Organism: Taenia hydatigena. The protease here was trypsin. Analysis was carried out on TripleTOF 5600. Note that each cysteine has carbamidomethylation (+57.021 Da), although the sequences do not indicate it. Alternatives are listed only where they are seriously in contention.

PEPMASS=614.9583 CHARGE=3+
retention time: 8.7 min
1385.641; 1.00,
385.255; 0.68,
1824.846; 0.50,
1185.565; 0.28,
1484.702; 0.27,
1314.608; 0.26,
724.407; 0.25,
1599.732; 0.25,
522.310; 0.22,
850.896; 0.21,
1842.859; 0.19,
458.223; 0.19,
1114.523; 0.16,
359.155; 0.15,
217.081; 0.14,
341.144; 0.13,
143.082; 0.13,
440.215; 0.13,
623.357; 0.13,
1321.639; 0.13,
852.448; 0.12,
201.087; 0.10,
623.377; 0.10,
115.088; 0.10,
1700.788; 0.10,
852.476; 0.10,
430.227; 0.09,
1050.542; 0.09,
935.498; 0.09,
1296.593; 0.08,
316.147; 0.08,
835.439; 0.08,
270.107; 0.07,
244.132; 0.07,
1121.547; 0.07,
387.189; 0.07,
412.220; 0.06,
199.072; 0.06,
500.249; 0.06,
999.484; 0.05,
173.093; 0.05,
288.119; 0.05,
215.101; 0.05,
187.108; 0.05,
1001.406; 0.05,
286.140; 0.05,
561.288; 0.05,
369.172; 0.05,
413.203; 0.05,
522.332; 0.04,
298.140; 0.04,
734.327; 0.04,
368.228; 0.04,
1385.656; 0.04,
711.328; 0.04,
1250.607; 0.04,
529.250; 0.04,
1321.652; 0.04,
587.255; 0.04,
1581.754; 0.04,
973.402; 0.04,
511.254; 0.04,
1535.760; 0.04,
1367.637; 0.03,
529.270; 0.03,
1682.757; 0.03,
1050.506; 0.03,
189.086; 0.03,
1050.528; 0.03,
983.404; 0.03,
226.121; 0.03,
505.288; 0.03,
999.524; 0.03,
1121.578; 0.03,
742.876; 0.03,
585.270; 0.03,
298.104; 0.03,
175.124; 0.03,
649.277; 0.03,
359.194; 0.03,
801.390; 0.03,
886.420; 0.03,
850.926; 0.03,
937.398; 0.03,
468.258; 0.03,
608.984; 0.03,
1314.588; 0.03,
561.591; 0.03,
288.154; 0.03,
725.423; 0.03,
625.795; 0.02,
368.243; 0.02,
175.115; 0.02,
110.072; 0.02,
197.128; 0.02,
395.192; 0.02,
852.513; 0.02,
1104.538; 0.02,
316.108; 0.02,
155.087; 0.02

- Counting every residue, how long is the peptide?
  A total of 17 residues.

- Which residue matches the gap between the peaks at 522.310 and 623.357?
  Observed 101.047, residue mass 101.048, matched to threonine (T).

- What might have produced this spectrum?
  AATDVAEADM[+15.9949]QTTHPIR
Conf.: confident

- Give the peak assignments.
  110.072 (imm. H); 115.088 (a2); 143.082 (b2); 173.093 (internal AT); 187.108 (internal DV-CO); 189.086 (internal TD-CO); 199.072 (internal TD-H2O); 201.087 (internal AE); 215.101 (internal DV); 217.081 (internal TD); 226.121 (b3-H2O); 244.132 (b3); 270.107 (internal ATD-H2O); 286.140 (internal DVA); 288.119 (internal ATD); 298.140 (internal TDV-H2O); 316.147 (internal TDV); 341.144 (b4-H2O); 359.155 (b4); 368.228 (y3-NH3); 385.255 (y3); 387.189 (internal ATDV); 430.227 (a5); 440.215 (b5-H2O); 458.223 (b5); 468.258 (y8-CH4SO 2+); 500.249 (y8 2+); 505.288 (y4-NH3); 511.254 (b6-H2O); 522.310 (y4); 529.270 (b6); 623.357 (y5); 711.328 (b8-H2O); 724.407 (y6); 742.876 (y13 2+); 835.439 (y7-NH3); 850.896 (y15 2+); 852.476 (y7); 886.420 (y16 2+); 935.498 (y8-CH4SO); 973.402 (b10-H2O); 1050.528 (y9-CH4SO); 1114.523 (y9); 1185.565 (y10); 1250.607 (y11-CH4SO); 1296.593 (y11-H2O); 1314.608 (y11); 1321.639 (y12-CH4SO); 1367.637 (y12-H2O); 1385.641 (y12); 1484.702 (y13); 1581.754 (y14-H2O); 1599.732 (y14); 1682.757 (y15-H2O); 1700.788 (y15); 1842.859 (precursor)